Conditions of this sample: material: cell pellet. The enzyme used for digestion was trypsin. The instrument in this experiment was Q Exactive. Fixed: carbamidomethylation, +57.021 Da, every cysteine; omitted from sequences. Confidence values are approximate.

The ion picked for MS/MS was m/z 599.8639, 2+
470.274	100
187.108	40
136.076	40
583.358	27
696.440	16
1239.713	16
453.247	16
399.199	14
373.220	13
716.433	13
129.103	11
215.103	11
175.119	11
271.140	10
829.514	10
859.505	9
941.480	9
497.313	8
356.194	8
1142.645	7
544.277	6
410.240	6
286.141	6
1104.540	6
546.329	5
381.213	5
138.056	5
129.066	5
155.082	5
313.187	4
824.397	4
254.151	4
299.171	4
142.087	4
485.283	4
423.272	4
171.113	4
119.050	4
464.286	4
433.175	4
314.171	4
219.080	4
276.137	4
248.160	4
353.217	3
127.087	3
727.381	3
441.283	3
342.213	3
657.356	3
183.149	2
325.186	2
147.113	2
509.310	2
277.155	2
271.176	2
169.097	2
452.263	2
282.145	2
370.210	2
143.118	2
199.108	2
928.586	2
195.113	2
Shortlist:
* AGAAVLGIGGALTK [90%]
Theoretical neutral mass: 1197.7081 Da; Error: +4.3 ppm; Matched intensity: 12%; Cleavages seen: 7 of 13; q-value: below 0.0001; Neutral mass: 1197.713 Da; Order taken from the database: A1-G2, G7-I8, G9-L12
Marked peaks: 129.066 = b2, 129.103 = y1-H2O, 147.113 = y1, 248.160 = y2, 271.140 = b4, 342.213 = a5, 370.210 = b5, 546.329 = y6, 716.433 = y8, 829.514 = y9, 928.586 = y10